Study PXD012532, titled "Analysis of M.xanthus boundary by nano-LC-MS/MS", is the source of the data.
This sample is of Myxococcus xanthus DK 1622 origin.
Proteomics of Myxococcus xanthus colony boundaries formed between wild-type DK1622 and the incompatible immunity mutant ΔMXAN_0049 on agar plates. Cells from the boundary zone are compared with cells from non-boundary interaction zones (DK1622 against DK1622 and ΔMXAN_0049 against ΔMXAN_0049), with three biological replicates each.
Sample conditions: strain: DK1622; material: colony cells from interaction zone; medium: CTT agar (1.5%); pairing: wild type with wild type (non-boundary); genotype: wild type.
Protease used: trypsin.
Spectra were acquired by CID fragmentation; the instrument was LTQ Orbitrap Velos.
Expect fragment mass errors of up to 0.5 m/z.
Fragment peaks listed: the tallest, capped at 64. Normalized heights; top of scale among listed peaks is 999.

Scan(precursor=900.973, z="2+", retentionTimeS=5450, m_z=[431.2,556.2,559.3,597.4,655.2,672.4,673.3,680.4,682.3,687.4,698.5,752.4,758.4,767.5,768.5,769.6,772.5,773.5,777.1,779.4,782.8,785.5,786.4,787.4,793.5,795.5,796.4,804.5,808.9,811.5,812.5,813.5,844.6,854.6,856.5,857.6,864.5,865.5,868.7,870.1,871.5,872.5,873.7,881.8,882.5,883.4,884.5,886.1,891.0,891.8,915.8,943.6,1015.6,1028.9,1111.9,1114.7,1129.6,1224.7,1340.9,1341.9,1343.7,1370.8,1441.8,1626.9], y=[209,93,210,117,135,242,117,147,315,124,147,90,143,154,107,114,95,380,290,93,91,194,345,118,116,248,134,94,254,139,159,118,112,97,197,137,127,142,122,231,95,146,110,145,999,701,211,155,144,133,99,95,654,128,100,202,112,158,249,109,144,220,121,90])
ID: LSEEDLVLETLQAGQR (0.99)
Molecular formula: C76H129N21O29; Theoretical neutral mass: 1799.9265 Da; Protein's organism: Myxococcus xanthus; Measured neutral mass: 1799.931 Da
Labelled peaks: 431.2 is y4 or a4; 556.2 is b5-H2O; 559.3 is y5; 672.4 is y6; 673.3 is y6 M+1; 687.4 is b6; 758.4 is a7; 773.5 is y7; 786.4 is b7; 787.4 is b7 M+1; 844.6 is y15²⁺; 871.5 is a8; 1015.6 is y9; 1114.7 is y10; 1129.6 is b10; 1224.7 is b11-H2O; 1370.8 is b12; 1441.8 is b13; 1626.9 is b15